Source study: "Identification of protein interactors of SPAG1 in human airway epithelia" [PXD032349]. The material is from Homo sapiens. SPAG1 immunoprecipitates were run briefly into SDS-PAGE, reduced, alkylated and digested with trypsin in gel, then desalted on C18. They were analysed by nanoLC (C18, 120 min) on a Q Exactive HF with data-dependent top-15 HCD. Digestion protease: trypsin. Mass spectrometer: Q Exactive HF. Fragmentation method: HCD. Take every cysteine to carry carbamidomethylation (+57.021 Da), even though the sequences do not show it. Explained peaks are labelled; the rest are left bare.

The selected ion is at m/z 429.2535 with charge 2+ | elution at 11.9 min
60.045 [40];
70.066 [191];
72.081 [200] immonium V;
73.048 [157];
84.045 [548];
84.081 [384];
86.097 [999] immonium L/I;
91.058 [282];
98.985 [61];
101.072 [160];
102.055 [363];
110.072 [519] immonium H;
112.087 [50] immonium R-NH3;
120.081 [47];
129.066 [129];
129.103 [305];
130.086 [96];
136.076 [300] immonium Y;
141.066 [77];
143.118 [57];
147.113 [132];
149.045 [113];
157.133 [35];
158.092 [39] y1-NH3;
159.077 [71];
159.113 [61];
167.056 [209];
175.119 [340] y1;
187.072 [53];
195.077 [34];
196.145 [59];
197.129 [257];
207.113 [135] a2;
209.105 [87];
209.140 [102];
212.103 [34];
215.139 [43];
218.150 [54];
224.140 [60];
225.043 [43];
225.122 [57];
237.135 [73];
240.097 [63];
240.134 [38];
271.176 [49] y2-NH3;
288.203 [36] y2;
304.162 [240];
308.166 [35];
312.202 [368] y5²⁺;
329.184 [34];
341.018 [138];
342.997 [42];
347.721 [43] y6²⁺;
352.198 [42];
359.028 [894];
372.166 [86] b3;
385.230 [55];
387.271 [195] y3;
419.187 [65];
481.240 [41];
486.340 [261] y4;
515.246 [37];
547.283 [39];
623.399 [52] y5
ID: YAHVVLR
Confidence in the match: high, 99%
Mods: none
Formula: C40H64N12O9
Precursor error: +0.6 ppm
Intensity explained: 37%
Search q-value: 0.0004
Neutral mass: 856.492 Da